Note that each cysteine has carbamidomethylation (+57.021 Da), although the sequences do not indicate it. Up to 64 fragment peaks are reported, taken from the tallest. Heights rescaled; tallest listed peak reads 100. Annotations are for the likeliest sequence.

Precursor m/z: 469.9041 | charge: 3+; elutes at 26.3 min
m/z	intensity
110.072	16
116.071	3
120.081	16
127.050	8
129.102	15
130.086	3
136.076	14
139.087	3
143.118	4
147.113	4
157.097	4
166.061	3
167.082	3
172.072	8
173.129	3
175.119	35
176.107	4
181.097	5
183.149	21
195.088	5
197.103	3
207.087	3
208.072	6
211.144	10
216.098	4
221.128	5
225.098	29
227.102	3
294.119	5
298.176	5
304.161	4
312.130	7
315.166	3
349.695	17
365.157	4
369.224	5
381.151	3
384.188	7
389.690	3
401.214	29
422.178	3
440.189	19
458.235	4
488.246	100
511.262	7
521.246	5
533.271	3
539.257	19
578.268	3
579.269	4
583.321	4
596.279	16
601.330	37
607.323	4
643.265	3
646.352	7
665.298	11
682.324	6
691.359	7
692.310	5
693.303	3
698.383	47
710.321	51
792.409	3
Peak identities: Imm-H = 110.072, int(GV-CO) = 129.102, int(GV) = 157.097, int(GN) = 172.072, y(1) = 175.119, int(PL-CO) = 183.149, a(2) = 197.103, b(2)-H2O = 207.087, int(PL) = 211.144, int(SAG) = 216.098, b(2) = 225.098, int(PE) = 227.102, b(3)-H2O = 294.119, int(PLS) = 298.176, y(2) = 304.161, b(3) = 312.130, int(SAGV) = 315.166, y(6)^2 = 349.695, b(4)-H2O = 365.157, y(3)-NH3 = 384.188, y(3) = 401.214, b(5)-H2O = 422.178, b(5) = 440.189, y(4) = 488.246, a(6) = 511.262, b(6)-H2O = 521.246, b(6) = 539.257, b(7)-H2O = 578.268, y(5)-H2O = 583.321, b(7) = 596.279, y(5) = 601.330, a(8) = 682.324, b(8)-H2O = 692.310, y(6) = 698.383, b(8) = 710.321
Shortlist:
  SHSAGVGNPLSPER (confidence 99%)
Modifications: none
Chemical formula: C58H94N20O21
Monoisotopic mass: 1406.6902 Da
Error: +0.2 ppm
Intensity explained: 79%
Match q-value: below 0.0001
Source protein: Histidine ammonia-lyase (hal, A0A8C4IAH0)
Protein's organism: Dicentrarchus labrax
Order taken from the database: S1-H2, A4-G5

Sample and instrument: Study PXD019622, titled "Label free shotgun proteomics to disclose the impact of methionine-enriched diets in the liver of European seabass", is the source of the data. Origin (species): Dicentrarchus labrax. Experimental condition: material: liver; time: 85 days of feeding. The proteins had been digested by trypsin. Measurements were performed with Q Exactive as the instrument.